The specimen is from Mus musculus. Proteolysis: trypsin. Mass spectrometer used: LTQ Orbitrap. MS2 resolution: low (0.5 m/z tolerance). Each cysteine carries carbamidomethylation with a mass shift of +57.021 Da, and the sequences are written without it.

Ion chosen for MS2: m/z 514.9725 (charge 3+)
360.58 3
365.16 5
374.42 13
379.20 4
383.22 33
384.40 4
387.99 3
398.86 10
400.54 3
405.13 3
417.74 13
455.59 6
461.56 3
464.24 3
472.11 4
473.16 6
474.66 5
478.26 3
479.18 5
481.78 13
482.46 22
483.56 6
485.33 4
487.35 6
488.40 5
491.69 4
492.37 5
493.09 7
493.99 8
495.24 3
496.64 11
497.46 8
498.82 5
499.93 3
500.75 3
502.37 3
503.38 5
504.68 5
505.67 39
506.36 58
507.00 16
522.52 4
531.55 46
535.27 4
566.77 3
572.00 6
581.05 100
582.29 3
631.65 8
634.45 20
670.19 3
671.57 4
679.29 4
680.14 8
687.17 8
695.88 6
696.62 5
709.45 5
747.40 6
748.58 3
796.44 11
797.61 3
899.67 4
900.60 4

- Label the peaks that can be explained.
  b6^2 (374.42), y3 (383.22), y3 13C (384.40), y7^2 (398.86), b7^2 (417.74), b8^2 (481.78), b4 (487.35), b9^2 (531.55), b10^2 (581.05), b5 (634.45), y6 (709.45), b6 (747.40), b6 13C (748.58), y7 (796.44), y7 13C (797.61)

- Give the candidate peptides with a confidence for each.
    R[Label:13C(6)]QPVFISQVVTEK[Label:13C(6)]: 0.99

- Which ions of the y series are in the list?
  y3, y6 and y7.